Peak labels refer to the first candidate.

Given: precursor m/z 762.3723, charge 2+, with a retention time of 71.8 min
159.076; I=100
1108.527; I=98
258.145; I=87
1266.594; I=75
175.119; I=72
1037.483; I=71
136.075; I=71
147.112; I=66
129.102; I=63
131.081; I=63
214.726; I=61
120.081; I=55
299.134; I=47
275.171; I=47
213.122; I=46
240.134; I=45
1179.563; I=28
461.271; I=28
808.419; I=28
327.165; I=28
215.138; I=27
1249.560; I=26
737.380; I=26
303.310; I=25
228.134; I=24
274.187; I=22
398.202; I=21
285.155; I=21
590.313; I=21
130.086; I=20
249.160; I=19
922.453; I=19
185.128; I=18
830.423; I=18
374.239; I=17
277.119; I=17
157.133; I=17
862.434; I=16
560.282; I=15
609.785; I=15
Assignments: {"y1 +K": 147.11, "y2 +Q": 275.17, "y3 +V": 374.24, "y4 +S": 461.27, "y5 +E": 590.31, "y6 +F": 737.38, "y7 +A": 808.42, "y8 +N": 922.45, "y9 +N[+0.9840]": 1037.48, "y10 +A": 1108.53, "y11 +A": 1179.56, "y12 +S": 1266.59, "b2 +SA": 159.08, "b3 +V": 258.15, "b13": 1249.56, "y1-H2O": 129.10, "y1-NH3": 130.09, "b3-H2O": 240.13, "b4-H2O": 327.17, "b5-H2O": 398.20, "a2": 131.08, "int(VQ)": 228.13, "int(FE)": 277.12, "imm F": 120.08}
Likeliest peptide: SAVSAAN[+0.9840]NAFESVQK
P(correct): 90%
Alternatives: SAVSAANN[+0.9840]AFESVQK (confidence 10%)
The doubt is over which residue is modified.
Modified residues: deamidation on N7
Theoretical neutral mass: 1522.7264 Da
Bonds covered: 13 of 14
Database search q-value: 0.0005
Order not fixed by the main ion series: S1-A2

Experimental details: Proteins were cut into peptides with trypsin. The instrument used was Q Exactive HF.